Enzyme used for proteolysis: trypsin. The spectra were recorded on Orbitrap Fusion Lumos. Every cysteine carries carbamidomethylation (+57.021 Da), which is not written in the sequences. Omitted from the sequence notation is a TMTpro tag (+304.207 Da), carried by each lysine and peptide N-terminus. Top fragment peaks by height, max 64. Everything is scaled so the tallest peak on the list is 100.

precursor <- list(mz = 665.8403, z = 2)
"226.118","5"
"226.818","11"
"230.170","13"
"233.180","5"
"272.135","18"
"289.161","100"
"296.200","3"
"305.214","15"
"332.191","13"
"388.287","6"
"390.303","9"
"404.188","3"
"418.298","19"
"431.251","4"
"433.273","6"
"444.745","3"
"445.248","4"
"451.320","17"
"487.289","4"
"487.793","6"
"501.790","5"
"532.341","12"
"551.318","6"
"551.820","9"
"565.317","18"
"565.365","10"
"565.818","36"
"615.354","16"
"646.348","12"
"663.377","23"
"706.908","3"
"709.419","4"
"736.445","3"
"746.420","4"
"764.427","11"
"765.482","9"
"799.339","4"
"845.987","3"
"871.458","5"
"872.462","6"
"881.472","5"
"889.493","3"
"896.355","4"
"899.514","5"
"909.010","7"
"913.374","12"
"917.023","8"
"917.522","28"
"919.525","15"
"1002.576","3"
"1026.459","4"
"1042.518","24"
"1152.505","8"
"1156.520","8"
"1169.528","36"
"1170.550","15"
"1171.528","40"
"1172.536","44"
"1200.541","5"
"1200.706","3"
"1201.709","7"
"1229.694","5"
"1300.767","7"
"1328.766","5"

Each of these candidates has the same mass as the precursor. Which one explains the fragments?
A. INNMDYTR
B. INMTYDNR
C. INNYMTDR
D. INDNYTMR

B, which is INMTYDNR. Tally of matched b and y ions: 4 for A, 9 for B, 4 for C and 4 for D.

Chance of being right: 99%
What each peak is:
289.161  y2
1042.518  b6
663.377  b3
418.298  b1
272.135  y2-NH3
305.214  whole tag
913.374  y7
646.348  b3-NH3
532.341  b2
764.427  b4
390.303  a1
746.420  b4-H2O
799.339  y6
896.355  y7-NH3
404.188  y3